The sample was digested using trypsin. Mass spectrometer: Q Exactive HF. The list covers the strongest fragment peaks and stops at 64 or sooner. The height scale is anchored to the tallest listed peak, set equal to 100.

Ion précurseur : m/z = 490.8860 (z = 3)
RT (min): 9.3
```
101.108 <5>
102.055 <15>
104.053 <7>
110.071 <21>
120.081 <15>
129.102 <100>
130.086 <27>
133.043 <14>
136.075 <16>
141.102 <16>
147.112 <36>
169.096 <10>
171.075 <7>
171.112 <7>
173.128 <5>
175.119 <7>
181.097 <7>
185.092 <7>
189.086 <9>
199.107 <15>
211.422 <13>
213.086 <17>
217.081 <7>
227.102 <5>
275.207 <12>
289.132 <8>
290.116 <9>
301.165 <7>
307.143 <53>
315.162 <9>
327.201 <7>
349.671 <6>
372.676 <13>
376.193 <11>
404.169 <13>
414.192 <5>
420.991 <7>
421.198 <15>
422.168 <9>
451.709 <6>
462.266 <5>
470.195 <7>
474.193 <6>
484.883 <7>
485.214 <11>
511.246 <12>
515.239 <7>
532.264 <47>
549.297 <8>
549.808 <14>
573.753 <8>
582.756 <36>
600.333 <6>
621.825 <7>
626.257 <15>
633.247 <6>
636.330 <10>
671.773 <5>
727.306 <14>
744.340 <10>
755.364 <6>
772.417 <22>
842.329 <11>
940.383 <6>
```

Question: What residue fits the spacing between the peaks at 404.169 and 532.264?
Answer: The gap equals 128.095 and corresponds to lysine (K), which has a residue mass of 128.095.

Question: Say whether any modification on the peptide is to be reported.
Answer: Yes. What should be reported: carbamidomethylation on C2 and carbamidomethylation on C11.

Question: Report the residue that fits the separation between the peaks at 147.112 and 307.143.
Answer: The residue mass of cysteine (C) with carbamidomethylation is 160.031, which matches the gap of 160.031.

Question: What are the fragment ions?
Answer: 129.102 -> y1-H2O; 307.143 -> y2; 532.264 -> b4; 147.112 -> y1; 582.756 -> b10++; 130.086 -> y1-NH3; 213.086 -> internal PD; 626.257 -> y5; 120.081 -> Imm-F; 727.306 -> y6; 133.043 -> Imm-C(cam); 372.676 -> b6++; 404.169 -> b3; 485.214 -> precursor-NH3+++; 842.329 -> y7; 744.340 -> b6; 290.116 -> y2-NH3; 422.168 -> y3; 189.086 -> internal DT-CO; 315.162 -> b5++; 573.753 -> b10-H2O++; 289.132 -> y2-H2O; 217.081 -> internal DT; 470.195 -> y8++; 515.239 -> b4-NH3; 185.092 -> internal PD-CO; 484.883 -> precursor-H2O+++; 633.247 -> internal PDTGFD; 451.709 -> b8++; 414.192 -> b7-H2O++; 101.108 -> Imm-K

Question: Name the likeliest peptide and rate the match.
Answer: RC(cam)SKPDTGFDC(cam)K
Conf.: confident

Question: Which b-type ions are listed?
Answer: b3, b4, b5, b6, b8 and b10.

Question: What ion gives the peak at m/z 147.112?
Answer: The peak at m/z 147.112 comes from y1, that is, the last residue (K), charge 1+.